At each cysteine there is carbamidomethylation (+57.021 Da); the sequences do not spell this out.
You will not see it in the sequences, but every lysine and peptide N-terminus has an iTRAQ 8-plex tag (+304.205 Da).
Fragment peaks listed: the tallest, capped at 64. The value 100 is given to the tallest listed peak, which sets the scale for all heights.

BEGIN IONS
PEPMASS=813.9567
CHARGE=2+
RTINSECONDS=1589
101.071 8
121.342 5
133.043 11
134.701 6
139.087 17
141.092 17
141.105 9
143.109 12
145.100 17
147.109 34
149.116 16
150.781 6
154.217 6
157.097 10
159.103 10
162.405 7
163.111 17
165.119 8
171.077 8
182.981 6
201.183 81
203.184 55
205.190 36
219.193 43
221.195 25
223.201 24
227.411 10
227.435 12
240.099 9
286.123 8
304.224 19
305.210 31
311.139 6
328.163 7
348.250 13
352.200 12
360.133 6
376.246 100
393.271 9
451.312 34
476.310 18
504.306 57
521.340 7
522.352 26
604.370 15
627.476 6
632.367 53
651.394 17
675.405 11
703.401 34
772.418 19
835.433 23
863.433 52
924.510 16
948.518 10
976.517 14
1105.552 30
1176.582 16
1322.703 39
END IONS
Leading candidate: AQQACIEAK
Probability: 0.99
PTMs: only the fixed ones
Precursor mass error: -2.0 ppm
Share of listed intensity explained: 48%
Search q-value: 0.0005
Source protein: E3 ubiquitin-protein ligase CHIP (STUB1, A0A452E6Z8)
Protein positions: 195-203
Protein's organism: Capra hircus
Measured neutral mass: 1625.899 Da
Ion assignments: 101.071 is immonium Q, 133.043 is immonium C(cam), 305.210 is tag ion, 348.250 is a1, 360.133 is internal QAC, 376.246 is b1, 451.312 is y1, 476.310 is a2, 504.306 is b2, 522.352 is y2, 604.370 is a3, 632.367 is b3, 651.394 is y3, 675.405 is a4, 703.401 is b4, 835.433 is a5, 863.433 is b5, 924.510 is y5, 948.518 is a6, 976.517 is b6, 1105.552 is b7, 1176.582 is b8

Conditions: Taxonomy: Capra hircus. Recorded for this sample: strain: Anhui white goat; material: ovary; itraq mix: prepubertal and pubertal ovaries. enzyme=trypsin. MS/MS acquired on Q Exactive HF.